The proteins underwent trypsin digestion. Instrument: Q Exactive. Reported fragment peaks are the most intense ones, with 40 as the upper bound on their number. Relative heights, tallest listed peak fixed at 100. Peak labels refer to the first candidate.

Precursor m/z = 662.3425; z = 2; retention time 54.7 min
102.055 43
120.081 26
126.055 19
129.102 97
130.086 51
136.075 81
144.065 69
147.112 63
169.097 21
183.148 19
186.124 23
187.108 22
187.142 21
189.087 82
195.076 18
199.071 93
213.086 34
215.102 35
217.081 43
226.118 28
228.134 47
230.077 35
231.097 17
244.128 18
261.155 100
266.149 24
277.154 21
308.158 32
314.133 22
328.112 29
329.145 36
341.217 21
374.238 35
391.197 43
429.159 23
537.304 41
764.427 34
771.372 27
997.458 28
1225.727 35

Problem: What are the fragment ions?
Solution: 147.112 [y1+] | 261.155 [y2+] | 374.238 [y3+] | 537.304 [y4+] | 764.427 [y6+] | 217.081 [b2+] | 129.102 [y1-H2O+] | 130.086 [y1-NH3+] | 244.128 [y2-NH3+] | 199.071 [b2-H2O+] | 328.112 [b3-H2O+] | 429.159 [b4-H2O+] | 189.087 [a2+] | 213.086 [internal-TE-H2O] | 228.134 [internal-LN] | 231.097 [internal-TE] | 277.154 [internal-LY] | 341.217 [internal-LNL] | 391.197 [internal-NLY] | 102.055 [imm(E)] | 136.075 [imm(Y)]

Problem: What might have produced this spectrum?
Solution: DTETLNLYINK 0.99

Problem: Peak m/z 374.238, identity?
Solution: The signal at m/z 374.238 corresponds to y3+, namely the last 3 residues (INK), charge 1+.

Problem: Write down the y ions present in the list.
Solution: y1, y2, y3, y4 and y6.

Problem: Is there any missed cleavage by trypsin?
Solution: Zero.

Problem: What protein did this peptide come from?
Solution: Ig-like domain-containing protein (HMPREF9195_01375, A0AA87TGB8, Treponema medium), residues 1407 to 1417.